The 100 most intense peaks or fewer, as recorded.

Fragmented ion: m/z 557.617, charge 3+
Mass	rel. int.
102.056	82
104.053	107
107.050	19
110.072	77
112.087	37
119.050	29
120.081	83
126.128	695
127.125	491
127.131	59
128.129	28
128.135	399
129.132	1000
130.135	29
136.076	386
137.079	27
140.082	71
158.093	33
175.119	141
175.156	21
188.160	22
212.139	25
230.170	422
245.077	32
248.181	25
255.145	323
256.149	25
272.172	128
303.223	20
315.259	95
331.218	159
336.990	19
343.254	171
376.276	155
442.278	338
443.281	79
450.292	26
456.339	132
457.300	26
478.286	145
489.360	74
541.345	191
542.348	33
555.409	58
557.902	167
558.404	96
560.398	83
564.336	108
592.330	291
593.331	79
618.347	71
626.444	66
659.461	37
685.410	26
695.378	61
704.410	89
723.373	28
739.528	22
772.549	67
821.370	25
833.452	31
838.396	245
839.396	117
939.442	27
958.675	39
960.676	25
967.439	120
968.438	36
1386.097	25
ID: [+229.1629]-TFNMDEYVGLPR [very strong]
PTMs: a TMT 6/10/11-plex tag on the N-terminus
Chemical formula: C72[13C]4H116N17[15N]O22S
Calculated monoisotopic mass: 1669.8337 Da
Stretches of unproven order: G9-L10
Fragment ions: 102.056 [immonium E], 104.053 [immonium M], 112.087 [immonium R-NH3], 120.081 [immonium F], 126.128 [reporter ion], 127.125 [reporter ion], 127.131 [reporter ion], 128.129 [reporter ion], 128.135 [reporter ion], 129.132 [reporter ion], 130.135 [reporter ion], 136.076 [immonium Y], 137.079 [immonium Y isotope], 158.093 [y1-NH3], 175.119 [y1], 230.170 [cleaved tag], 245.077 [DE internal], 255.145 [y2-NH3], 256.149 [y2-NH3 isotope], 272.172 [y2], 303.223 [a1], 331.218 [b1], 442.278 [y4], 443.281 [y4 isotope], 450.292 [a2], 478.286 [b2], 541.345 [y5], 542.348 [y5 isotope], 564.336 [a3], 592.330 [b3], 593.331 [b3 isotope], 695.378 [a4], 704.410 [y6], 723.373 [b4], 821.370 [b5-NH3], 833.452 [y7], 838.396 [b5], 839.396 [b5 isotope], 939.442 [a6], 967.439 [b6], 968.438 [b6 isotope]

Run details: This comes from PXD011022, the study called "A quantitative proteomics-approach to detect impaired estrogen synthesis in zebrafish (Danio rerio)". Taxonomy: Danio rerio. Tissue homogenized in urea/thiourea/CHAPS/TEAB; TCEP reduction, iodoacetamide alkylation, overnight trypsin digestion; TMT-6plex labelling and pooling; nanoLC gradient 5–95% acetonitrile, data-dependent acquisition on Q Exactive. Digestion enzyme: trypsin. Mass spectrometer used: Q Exactive.